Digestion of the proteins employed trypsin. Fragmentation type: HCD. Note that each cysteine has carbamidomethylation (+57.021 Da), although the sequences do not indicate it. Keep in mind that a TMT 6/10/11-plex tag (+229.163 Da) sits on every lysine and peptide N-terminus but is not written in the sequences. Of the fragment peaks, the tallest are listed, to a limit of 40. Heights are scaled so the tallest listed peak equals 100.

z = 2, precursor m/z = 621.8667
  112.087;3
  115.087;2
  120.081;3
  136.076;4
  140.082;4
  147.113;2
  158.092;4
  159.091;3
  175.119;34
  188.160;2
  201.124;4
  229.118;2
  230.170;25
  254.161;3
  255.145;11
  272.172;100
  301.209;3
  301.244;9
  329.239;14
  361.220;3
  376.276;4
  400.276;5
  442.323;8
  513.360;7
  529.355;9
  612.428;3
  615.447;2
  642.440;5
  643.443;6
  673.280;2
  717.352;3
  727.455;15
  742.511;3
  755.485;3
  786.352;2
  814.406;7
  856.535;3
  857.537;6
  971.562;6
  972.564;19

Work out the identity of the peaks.
175.12: y1 +R, 272.17: y2 +P, 329.24: b1 +V, 442.32: b2 +L, 529.36: b3 +S, 642.44: b4 +L, 856.54: b6 +VD, 971.56: b7 +D, 158.09: y1-NH3, 254.16: y2-H2O, 255.15: y2-NH3, 301.24: a1, 201.12: int(LS), 112.09: immonium R-NH3, 230.17: cleaved tag

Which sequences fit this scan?
VLSLVDDPR - very strong

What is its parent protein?
Large ribosomal subunit protein mL37 (MRPL37, Q9BZE1), residues 136 to 144.

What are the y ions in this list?
y1 and y2.

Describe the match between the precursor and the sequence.
Error in ppm: +0.5 (calculated m/z 621.8664).

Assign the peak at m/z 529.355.
The annotation at m/z 529.355 is b3, which stands for the first 3 residues (VLS), charge 1+.